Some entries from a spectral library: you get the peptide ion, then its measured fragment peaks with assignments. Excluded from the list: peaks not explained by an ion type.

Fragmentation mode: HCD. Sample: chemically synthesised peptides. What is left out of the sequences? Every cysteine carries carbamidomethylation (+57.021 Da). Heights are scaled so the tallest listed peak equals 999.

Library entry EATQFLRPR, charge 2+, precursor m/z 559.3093
[112.09,80] [immonium R-NH3]
[120.08,135] [immonium F]
[173.09,227] [a2]
[175.12,180] [y1]
[183.07,94] [b2-H2O]
[201.09,185] [b2]
[230.11,180] [internal-TQ]
[255.14,82] [y2-NH3]
[272.17,430] [y2]
[283.14,75] [internal-ATQ-H2O]
[284.12,117] [b3-H2O]
[301.15,73] [internal-ATQ]
[408.74,105] [y6(2+)]
[411.25,223] [y3-NH3]
[412.18,117] [b4-H2O]
[459.27,408] [y7(2+)]
[494.79,600] [y8(2+)]
[524.32,259] [y4-NH3]
[541.35,118] [y4]
[550.31,999] [p-H2O(2+)]
[671.40,459] [y5-NH3]
[688.41,149] [y5]
[799.46,181] [y6-NH3]
[816.47,107] [y6]
[846.43,163] [b7]
[900.49,171] [y7-NH3]
[917.52,92] [y7]
Assignment confidence: confident

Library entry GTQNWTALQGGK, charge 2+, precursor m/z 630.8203
[129.10,93] [y1-H2O]
[130.09,45] [y1-NH3]
[131.08,116] [a2]
[141.07,312] [b2-H2O]
[147.11,88] [y1]
[159.08,95] [b2]
[159.09,157] [immonium W]
[173.09,38] [internal-TA]
[204.13,115] [y2]
[212.10,50] [internal-TQ-H2O]
[230.11,63] [internal-TQ]
[242.15,42] [internal-LQ]
[243.11,170] [internal-QN]
[261.16,650] [y3]
[269.12,192] [b3-H2O]
[273.14,49] [internal-NW-CO]
[287.14,47] [b3]
[301.13,73] [internal-NW]
[371.20,150] [y4-H2O]
[372.19,282] [y4-NH3]
[383.17,55] [b4-H2O]
[384.16,108] [b4-NH3]
[389.21,387] [y4]
[401.18,94] [b4]
[502.30,384] [y5]
[542.78,225] [y10-H2O(2+)]
[559.26,42] [a5]
[569.25,37] [b5-H2O]
[570.23,80] [b5-NH3]
[573.34,595] [y6]
[587.26,76] [b5]
[622.31,163] [p-NH3(2+)]
[656.37,48] [y7-H2O]
[657.36,50] [y7-NH3]
[674.38,999] [y7]
[860.46,414] [y8]
[957.48,75] [y9-NH3]
[974.51,350] [y9]
[1085.54,92] [y10-NH3]
Assignment confidence: confident

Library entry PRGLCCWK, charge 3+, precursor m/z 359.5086
[129.10,820] [y1-H2O]
[130.09,225] [y1-NH3]
[133.04,422] [immonium C(cam)]
[147.11,780] [y1]
[156.09,132] [b3(2+)]
[159.09,291] [immonium W]
[212.64,99] [b4(2+)]
[254.16,97] [b2]
[292.65,258] [b5(2+)]
[311.18,275] [b3]
[327.13,132] [y4(2+)]
[333.19,336] [y2]
[353.83,119] [p-NH3(3+)]
[396.27,206] [a4]
[424.27,600] [b4]
[475.21,110] [y3-H2O]
[476.19,110] [y3-NH3]
[490.23,507] [y7(2+)]
[493.22,999] [y3]
[584.29,180] [b5]
[653.25,528] [y4]
[744.33,120] [b6]
Assignment confidence: confident

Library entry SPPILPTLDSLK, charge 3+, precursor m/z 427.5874
[129.10,142] [y1-H2O]
[130.09,112] [y1-NH3]
[147.11,174] [y1]
[157.10,935] [a2]
[173.13,86] [internal-SL-CO]
[183.11,52] [internal-SL-H2O]
[183.15,999] [internal-PI-CO]
[185.09,230] [b2]
[199.18,53] [internal-IL-CO]
[201.12,151] [internal-SL]
[211.14,783] [internal-PI]
[227.18,41] [internal-IL]
[260.20,71] [y2]
[282.14,103] [b3]
[308.20,49] [internal-PPI]
[324.23,155] [internal-PIL]
[347.23,159] [y3]
[367.23,40] [a4]
[378.22,33] [y7-H2O(2+)]
[395.23,106] [b4]
[421.28,75] [internal-PPIL]
[444.24,52] [y4-H2O]
[462.26,159] [y4]
[508.32,73] [b5]
[557.32,33] [y5-H2O]
[575.34,142] [y5]
[627.34,35] [internal-PTLDSL]
[658.38,184] [y6-H2O]
[755.43,624] [y7-H2O]
[773.44,40] [y7]
[868.51,284] [y8-H2O]
[981.59,62] [y9-H2O]
Assignment confidence: confident